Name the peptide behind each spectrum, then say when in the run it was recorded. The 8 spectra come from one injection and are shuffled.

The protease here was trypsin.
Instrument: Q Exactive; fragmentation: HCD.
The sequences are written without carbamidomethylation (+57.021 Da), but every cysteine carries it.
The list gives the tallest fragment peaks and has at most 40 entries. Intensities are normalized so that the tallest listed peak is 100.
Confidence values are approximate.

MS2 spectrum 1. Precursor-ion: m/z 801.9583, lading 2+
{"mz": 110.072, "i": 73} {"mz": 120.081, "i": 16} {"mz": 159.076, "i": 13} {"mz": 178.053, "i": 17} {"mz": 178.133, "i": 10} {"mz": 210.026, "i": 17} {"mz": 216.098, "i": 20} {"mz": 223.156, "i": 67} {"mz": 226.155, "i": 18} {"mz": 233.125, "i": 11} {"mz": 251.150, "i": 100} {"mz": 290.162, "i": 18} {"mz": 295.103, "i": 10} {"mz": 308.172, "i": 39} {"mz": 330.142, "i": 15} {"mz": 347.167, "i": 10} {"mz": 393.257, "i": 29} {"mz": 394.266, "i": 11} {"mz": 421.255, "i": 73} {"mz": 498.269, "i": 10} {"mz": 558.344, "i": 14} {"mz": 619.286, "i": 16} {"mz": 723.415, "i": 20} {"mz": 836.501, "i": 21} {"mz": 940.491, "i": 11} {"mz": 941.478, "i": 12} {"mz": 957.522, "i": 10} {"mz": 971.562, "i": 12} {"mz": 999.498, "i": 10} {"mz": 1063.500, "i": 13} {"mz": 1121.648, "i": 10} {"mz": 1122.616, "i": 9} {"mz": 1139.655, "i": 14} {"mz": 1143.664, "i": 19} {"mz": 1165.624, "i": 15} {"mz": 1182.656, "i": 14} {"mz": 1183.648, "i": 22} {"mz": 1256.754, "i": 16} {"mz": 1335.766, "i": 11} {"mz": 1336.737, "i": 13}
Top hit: HLGIPKPFGPVINGR[+0.9840], probable, 90%
Peak assignments:
- b2, 251.150
- imm. H, 110.072
- b4, 421.255
- a2, 223.156
- b3, 308.172
- y2-NH3, 216.098
- b11, 1143.664
- internal PK, 226.155
- b3-H2O, 290.162
- imm. F, 120.081
- b12, 1256.754
- y3-NH3, 330.142
- y11-NH3, 1165.624
- y11, 1182.656
- y1-NH3, 159.076
- y9-NH3, 940.491
- y2, 233.125
- internal PFGPV, 498.269
- y9, 957.522
- y3, 347.167
Eluted at 46.7 min

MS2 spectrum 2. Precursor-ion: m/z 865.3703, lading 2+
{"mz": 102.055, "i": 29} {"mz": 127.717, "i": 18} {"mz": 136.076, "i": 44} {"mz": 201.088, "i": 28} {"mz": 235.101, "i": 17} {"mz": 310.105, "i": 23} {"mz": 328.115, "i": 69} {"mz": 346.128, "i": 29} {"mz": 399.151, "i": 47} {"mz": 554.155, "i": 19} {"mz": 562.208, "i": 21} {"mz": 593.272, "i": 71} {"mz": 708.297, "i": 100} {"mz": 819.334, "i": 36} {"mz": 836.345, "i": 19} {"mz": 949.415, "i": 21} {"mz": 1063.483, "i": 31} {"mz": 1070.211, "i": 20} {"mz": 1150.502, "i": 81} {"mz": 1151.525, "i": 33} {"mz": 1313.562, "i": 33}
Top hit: ESEAYSNLQN[+0.9840]CTNAK, probable, 95%
Peak assignments:
- y6, 708.297
- y10, 1150.502
- y5, 593.272
- b3-H2O, 328.115
- b4-H2O, 399.151
- imm. Y, 136.076
- y7-NH3, 819.334
- y11, 1313.562
- y9, 1063.483
- a1, 102.055
- b3, 346.128
- internal EA, 201.088
- b5-H2O, 562.208
- y7, 836.345
Eluted at 33.1 min

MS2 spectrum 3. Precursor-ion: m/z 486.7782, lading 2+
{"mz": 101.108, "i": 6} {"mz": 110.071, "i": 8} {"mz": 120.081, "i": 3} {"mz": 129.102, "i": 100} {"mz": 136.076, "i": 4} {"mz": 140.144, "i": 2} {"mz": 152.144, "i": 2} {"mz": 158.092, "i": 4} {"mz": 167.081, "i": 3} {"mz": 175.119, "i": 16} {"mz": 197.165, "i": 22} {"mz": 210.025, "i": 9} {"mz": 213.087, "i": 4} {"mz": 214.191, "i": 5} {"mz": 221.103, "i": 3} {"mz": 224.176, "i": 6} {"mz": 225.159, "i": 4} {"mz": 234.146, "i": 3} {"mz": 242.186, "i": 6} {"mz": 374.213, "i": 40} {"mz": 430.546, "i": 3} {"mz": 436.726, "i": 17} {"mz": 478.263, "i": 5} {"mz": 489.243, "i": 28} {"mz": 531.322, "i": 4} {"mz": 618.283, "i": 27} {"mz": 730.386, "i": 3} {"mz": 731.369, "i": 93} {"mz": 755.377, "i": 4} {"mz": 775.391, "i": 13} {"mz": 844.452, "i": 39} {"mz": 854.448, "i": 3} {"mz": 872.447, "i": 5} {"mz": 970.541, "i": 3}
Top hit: KILEN[+0.9840]AQR, probable, 95%
Peak assignments:
- y6, 731.369
- y3, 374.213
- y7, 844.452
- y4, 489.243
- y5, 618.283
- y1, 175.119
- a1, 101.108
- b2, 242.186
- b2-H2O, 224.176
- a2, 214.191
- precursor-NH3^2+, 478.263
- y1-NH3, 158.092
- b2-NH3, 225.159
- b4-NH3^2+, 234.146
Eluted at 27.5 min

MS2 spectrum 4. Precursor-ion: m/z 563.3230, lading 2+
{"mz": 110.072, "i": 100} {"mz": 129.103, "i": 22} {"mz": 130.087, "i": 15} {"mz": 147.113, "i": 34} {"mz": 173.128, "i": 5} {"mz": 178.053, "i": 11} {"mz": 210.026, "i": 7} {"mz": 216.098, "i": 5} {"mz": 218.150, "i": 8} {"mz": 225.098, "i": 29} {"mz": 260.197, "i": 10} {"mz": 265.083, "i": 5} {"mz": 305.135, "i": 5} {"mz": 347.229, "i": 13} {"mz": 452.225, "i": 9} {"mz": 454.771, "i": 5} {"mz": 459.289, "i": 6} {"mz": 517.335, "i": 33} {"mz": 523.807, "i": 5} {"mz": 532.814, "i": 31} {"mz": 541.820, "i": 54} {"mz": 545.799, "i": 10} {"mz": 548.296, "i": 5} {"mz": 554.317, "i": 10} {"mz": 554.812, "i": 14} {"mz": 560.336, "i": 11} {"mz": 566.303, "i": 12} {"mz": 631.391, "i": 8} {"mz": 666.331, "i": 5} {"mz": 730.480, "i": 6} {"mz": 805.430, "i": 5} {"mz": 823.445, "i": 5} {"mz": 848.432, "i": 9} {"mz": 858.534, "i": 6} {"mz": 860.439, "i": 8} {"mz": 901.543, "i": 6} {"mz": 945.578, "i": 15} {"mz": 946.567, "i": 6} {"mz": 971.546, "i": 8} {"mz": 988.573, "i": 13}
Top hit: HSQVR[+0.9840]GISIK, probable, 90%
Peak assignments:
- imm. H, 110.072
- y1, 147.113
- y5, 517.335
- b2, 225.098
- y1-H2O, 129.103
- y1-NH3, 130.087
- precursor-NH3^2+, 554.812
- y3, 347.229
- y9, 988.573
- y2, 260.197
- precursor-H2O^2+, 554.317
- b4, 452.225
- b8-H2O, 848.432
- y9-NH3, 971.546
- y8, 901.543
- internal SQ, 216.098
- b6, 666.331
Eluted at 31.1 min

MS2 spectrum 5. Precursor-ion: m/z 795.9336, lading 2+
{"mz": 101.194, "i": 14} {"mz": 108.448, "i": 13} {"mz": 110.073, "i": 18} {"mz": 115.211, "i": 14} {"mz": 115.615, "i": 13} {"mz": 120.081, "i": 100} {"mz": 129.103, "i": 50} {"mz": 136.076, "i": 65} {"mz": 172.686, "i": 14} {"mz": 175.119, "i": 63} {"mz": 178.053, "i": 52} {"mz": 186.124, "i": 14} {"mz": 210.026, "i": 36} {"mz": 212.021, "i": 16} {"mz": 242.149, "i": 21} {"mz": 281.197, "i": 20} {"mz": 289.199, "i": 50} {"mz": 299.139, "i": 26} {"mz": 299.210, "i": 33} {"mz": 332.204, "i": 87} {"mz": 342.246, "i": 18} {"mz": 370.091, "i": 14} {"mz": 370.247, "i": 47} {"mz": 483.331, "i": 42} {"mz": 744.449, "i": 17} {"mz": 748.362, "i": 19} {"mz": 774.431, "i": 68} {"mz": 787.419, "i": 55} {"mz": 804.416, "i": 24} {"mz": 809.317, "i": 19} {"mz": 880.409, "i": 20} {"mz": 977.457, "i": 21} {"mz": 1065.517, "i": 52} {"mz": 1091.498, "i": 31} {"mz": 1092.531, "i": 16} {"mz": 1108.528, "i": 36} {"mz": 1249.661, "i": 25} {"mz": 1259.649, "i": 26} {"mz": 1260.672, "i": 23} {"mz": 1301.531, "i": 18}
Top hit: KGIAINFVTEADR[+0.9840]R, probable, 90%
Peak assignments:
- imm. F, 120.081
- y2, 332.204
- y1, 175.119
- precursor-NH3^2+, 787.419
- b4, 370.247
- b5, 483.331
- y9, 1108.528
- b3, 299.210
- y9-NH3, 1091.498
- b12, 1259.649
- internal GIA, 242.149
- y8-NH3, 977.457
- b3-H2O, 281.197
- y6, 748.362
- b7, 744.449
- b2, 186.124
Eluted at 43.0 min

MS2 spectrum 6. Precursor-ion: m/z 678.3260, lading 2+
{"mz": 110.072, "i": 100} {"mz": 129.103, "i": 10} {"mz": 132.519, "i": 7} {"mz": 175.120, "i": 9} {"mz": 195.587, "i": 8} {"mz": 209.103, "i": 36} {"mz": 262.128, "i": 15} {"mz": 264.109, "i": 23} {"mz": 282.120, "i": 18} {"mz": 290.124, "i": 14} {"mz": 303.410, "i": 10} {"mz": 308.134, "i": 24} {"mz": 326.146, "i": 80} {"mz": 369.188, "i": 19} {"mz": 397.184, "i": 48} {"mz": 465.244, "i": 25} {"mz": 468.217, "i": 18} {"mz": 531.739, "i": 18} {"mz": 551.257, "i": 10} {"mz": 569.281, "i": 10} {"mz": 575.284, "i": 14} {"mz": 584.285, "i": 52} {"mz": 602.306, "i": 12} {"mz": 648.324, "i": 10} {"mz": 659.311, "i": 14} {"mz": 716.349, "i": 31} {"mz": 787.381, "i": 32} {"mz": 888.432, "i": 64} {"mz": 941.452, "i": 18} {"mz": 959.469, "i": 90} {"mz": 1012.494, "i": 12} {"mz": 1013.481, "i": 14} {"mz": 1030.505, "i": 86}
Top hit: STHAATAGGHGGGFK, confident, 99%
Peak assignments:
- imm. H, 110.072
- y11, 959.469
- y12, 1030.505
- b3, 326.146
- y10, 888.432
- y13^2+, 584.285
- b4, 397.184
- internal HA, 209.103
- y9, 787.381
- y8, 716.349
- y5, 465.244
- b3-H2O, 308.134
- a4, 369.188
- b13^2+, 531.739
- b5, 468.217
- y11-H2O, 941.452
- y13-H2O^2+, 575.284
- y12-NH3, 1013.481
- y6, 602.306
- y12-H2O, 1012.494
- b6-H2O, 551.257
- y1-H2O, 129.103
Eluted at 24.5 min

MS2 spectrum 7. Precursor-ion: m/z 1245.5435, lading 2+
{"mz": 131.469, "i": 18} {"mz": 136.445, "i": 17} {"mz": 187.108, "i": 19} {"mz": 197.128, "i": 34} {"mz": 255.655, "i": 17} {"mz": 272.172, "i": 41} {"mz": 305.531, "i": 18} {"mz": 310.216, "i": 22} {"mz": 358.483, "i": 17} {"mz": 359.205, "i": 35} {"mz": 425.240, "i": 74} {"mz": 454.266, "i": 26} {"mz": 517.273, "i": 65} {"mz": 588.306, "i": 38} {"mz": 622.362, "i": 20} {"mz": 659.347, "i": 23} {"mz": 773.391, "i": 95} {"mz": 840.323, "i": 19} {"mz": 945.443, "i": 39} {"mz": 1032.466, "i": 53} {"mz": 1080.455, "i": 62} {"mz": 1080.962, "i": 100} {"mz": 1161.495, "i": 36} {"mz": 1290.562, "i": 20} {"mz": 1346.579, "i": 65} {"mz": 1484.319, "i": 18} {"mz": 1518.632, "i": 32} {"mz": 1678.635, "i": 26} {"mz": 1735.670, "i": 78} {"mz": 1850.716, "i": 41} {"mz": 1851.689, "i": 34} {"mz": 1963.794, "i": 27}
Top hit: SVGSPVLN[+0.9840]GCGDGGAESGDGGAASASPR, confident, 99%
Peak assignments:
- y24^2+ 13C, 1080.962
- y9, 773.391
- y20, 1735.670
- internal PVLN[+0.9840], 425.240
- y5, 517.273
- y16, 1346.579
- y24^2+, 1080.455
- y12, 1032.466
- y2, 272.172
- y21, 1850.716
- y11, 945.443
- y6, 588.306
- y13, 1161.495
- y3, 359.205
- internal PV, 197.128
- y18, 1518.632
- y22, 1963.794
- y7, 659.347
- b7-H2O, 622.362
- b2, 187.108
Eluted at 39.2 min

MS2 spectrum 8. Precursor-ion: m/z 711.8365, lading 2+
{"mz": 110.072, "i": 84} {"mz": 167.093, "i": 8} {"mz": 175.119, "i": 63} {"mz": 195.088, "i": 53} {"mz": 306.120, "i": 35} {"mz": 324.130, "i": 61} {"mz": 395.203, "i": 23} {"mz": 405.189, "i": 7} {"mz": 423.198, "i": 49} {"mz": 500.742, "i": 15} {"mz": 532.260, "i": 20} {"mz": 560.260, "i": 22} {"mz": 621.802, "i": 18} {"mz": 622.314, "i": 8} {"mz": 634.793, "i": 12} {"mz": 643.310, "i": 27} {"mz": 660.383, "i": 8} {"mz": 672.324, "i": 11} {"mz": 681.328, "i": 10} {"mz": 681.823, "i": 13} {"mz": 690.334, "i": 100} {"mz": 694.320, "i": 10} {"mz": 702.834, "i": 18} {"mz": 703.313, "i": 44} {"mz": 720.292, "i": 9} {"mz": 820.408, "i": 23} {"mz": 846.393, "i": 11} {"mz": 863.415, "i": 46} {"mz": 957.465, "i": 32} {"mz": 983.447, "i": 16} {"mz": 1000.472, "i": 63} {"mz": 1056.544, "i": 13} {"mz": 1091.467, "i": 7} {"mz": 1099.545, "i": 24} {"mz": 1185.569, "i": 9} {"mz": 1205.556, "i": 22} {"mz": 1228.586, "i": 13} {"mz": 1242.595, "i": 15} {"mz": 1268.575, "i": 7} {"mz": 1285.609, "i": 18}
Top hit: HGEVHCGTNVR[+0.9840]R, probable, 90%
Peak assignments:
- imm. H, 110.072
- y8, 1000.472
- y1, 175.119
- b3, 324.130
- b2, 195.088
- b4, 423.198
- y7, 863.415
- b3-H2O, 306.120
- y11^2+, 643.310
- y9, 1099.545
- a4, 395.203
- b5, 560.260
- a5, 532.260
- y11, 1285.609
- precursor-H2O^2+, 702.834
- y8-NH3, 983.447
- y8^2+, 500.742
- y10, 1228.586
- y11-NH3^2+, 634.793
- y7-NH3, 846.393
- b6, 720.292
- a2, 167.093
- b10, 1091.467
- y11-NH3, 1268.575
- b4-H2O, 405.189
Eluted at 24.5 min